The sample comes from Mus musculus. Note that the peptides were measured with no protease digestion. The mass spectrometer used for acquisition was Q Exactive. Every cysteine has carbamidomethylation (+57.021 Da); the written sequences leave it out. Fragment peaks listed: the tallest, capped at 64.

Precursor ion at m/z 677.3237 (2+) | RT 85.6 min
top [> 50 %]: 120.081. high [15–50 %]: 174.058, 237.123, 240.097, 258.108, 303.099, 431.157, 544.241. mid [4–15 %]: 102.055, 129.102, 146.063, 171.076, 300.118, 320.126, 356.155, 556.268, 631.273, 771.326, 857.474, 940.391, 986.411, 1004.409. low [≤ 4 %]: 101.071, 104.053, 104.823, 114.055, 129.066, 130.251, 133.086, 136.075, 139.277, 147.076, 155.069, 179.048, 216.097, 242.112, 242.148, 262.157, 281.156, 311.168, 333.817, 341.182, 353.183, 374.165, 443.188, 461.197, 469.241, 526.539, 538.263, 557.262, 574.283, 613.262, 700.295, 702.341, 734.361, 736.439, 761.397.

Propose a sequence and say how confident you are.
[+42.0106]-MEQLSSANTLFA - secure, 99%

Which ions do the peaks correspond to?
{"Q immonium": 101.07, "E immonium": 102.06, "M immonium": 104.05, "F immonium": 120.08, "a1": 146.06, "b1": 174.06, "int(NT)": 216.10, "y2": 237.12, "int(EQ-H2O)": 240.10, "int(QL)": 242.15, "int(EQ)": 258.11, "b2": 303.10, "int(SANT)": 374.17, "b3": 431.16, "b4": 544.24, "b5-H2O": 613.26, "b5": 631.27, "b6-H2O": 700.30, "b7-H2O": 771.33}

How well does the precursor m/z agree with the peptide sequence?
That is an error of +3.4 ppm, since the calculated m/z is 677.3214.